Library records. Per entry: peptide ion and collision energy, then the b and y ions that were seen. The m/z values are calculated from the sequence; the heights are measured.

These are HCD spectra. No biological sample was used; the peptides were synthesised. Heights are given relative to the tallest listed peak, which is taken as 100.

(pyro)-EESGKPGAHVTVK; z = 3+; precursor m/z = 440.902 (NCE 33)
147.113; 76 (y1+)
241.082; 36 (b2+)
246.181; 25 (y2+)
292.182; 36 (y5++)
327.700; 3 (y6++)
328.114; 12 (b3+)
347.229; 35 (y3+)
356.211; 8 (y7++)
385.135; 3 (b4+)
404.737; 100 (y8++)
438.204; 72 (b9++)
446.297; 46 (y4+)
468.785; 8 (y9++)
487.738; 20 (b10++)
497.296; 8 (y10++)
513.230; 8 (b5+)
538.262; 32 (b11++)
540.812; 26 (y11++)
583.356; 15 (y5+)
587.796; 3 (b12++)
654.393; 6 (y6+)
667.305; 10 (b7+)
711.415; 21 (y7+)
738.342; 35 (b8+)
808.468; 72 (y8+)
875.401; 16 (b9+)

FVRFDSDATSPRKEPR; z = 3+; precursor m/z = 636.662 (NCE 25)
175.119; 5 (y1+)
272.172; 100 (y2+)
391.735; 2 (y6++)
521.294; 52 (y9++)
622.323; 18 (y11++)
665.341; 6 (b5+)
679.837; 2 (y12++)
690.339; 2 (b12++)
753.371; 4 (y13++)
754.386; 8 (b13++)
818.908; 93 (b14++)
867.400; 23 (b7+)

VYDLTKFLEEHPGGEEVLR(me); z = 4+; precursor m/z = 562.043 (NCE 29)
189.135; 4 (y1+)
263.139; 11 (b2+)
378.166; 4 (b3+)
435.738; 53 (y8++)
504.267; 4 (y9++)
551.958; 8 (y14+++)
568.788; 8 (y10++)
585.641; 14 (y15+++)
623.335; 16 (y16+++)
633.310; 10 (y11++)
661.678; 100 (y17+++)
689.852; 11 (y12++)
716.032; 98 (y18+++)
763.386; 28 (y13++)
773.415; 12 (y7+)
827.433; 16 (y14++)
870.468; 48 (y8+)
877.957; 14 (y15++)

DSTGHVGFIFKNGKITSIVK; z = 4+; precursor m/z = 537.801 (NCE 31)
147.113; 55 (y1+)
203.066; 34 (b2+)
246.181; 22 (y2+)
274.176; 2 (y5++)
330.718; 8 (y6++)
359.265; 4 (y3+)
363.233; 2 (y10+++)
394.766; 1 (y7++)
401.180; 3 (b8++)
412.255; 8 (y11+++)
423.276; 4 (y8++)
435.219; 2 (b12+++)
446.297; 17 (y4+)
449.950; 9 (y12+++)
480.298; 14 (y9++)
498.194; 8 (b5+)
498.973; 3 (y13+++)
517.980; 5 (y14+++)
534.619; 4 (b15+++)
544.345; 22 (y10++)
547.345; 41 (y5+)
551.003; 10 (y15+++)
595.304; 2 (b11++)
596.689; 35 (y16+++)
597.263; 4 (b6+)
615.696; 48 (y17+++)
617.880; 54 (y11++)
649.379; 100 (y18+++)
654.284; 8 (b7+)
660.429; 17 (y6+)
674.422; 15 (y12++)
678.390; 27 (y19+++)
744.883; 6 (b14++)
747.956; 6 (y13++)
776.466; 32 (y14++)
801.353; 17 (b8+)
826.001; 17 (y15++)
845.545; 6 (y8+)
894.530; 3 (y16++)
914.437; 6 (b9+)
959.588; 10 (y9+)

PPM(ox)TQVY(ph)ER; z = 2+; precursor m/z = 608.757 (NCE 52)
175.119; 100 (y1+)
195.113; 11 (b2+)
304.162; 17 (y2+)
547.191; 31 (y3+)
646.260; 28 (y4+)
774.318; 3 (y5+)
875.366; 13 (y6+)